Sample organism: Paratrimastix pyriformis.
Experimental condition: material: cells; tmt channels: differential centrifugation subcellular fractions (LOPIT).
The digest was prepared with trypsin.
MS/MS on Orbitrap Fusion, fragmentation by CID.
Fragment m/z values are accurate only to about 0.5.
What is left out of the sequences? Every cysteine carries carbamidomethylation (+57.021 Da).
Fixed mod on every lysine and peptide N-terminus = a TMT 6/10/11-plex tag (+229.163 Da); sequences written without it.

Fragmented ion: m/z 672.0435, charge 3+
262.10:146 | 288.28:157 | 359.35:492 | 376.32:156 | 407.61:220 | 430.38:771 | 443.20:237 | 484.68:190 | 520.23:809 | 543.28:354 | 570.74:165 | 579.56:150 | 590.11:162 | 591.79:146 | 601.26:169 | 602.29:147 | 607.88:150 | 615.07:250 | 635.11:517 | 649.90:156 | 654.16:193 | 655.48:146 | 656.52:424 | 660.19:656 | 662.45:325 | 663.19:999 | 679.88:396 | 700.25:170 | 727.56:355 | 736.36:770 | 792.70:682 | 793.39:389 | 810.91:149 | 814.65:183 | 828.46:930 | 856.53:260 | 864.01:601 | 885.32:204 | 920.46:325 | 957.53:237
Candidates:
  GAAADAQATATEALLAALR [99%]
Modified residues: only the fixed ones
Chemical formula: C83[13C]4H149N24[15N]O29
Theoretical neutral mass: 2013.1058 Da
Matched intensity: 57%
Residues whose order the peaks leave open: G1-D5, A6-Q7, T9-A10
What each peak is:
y2: 288.28
y3: 359.35
y4: 430.38
y5: 543.28
y6: 656.52
y7: 727.56
y8: 856.53
y9: 957.53
y12²⁺: 601.26
y14²⁺: 700.25
b8: 885.32
b13²⁺: 679.88
b14²⁺: 736.36
b16²⁺: 828.46
b17²⁺: 864.01
b18²⁺: 920.46
b9-H2O²⁺: 484.68
b10-H2O²⁺: 520.23
y16²⁺ or b15²⁺: 793.39